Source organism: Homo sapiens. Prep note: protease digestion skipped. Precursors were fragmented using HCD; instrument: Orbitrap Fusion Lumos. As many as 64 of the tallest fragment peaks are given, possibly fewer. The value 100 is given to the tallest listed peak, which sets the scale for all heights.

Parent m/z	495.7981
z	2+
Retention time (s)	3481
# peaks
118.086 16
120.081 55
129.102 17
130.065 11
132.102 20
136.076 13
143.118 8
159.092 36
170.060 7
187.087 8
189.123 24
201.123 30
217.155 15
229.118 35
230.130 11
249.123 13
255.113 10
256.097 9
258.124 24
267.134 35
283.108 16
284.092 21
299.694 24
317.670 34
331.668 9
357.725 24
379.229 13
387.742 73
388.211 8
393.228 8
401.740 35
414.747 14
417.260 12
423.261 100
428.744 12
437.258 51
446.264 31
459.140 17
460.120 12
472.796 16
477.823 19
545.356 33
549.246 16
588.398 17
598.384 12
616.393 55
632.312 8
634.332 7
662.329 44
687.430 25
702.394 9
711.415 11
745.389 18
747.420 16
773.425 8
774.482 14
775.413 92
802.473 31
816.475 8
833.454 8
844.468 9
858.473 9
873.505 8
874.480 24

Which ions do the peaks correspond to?
* 118.086 = y1 +V
* 189.123 = y2 +A
* 417.260 = b3 +RIF
* 545.356 = b4 +K
* 616.393 = b5 +A
* 802.473 = b6 +W
* 401.740 = b6 2+
* 873.505 = b7 +A
* 437.258 = b7 2+
* 598.384 = b5-H2O
* 299.694 = b5-H2O 2+
* 393.228 = b6-NH3 2+
* 428.744 = b7-NH3 2+
* 588.398 = a5
* 774.482 = a6
* 120.081 = immonium F
* 159.092 = immonium W

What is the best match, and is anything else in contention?
RIFKAWAV (prob. 99%)

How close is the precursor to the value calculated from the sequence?
m/z calculated: 495.7978. Resulting error: +0.6 ppm.

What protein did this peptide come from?
Interferon regulatory factor 7 (IRF7, Q92985), residues 58 to 65.

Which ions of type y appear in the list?
y1 and y2.

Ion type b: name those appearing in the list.
b3, b4, b5, b6 and b7.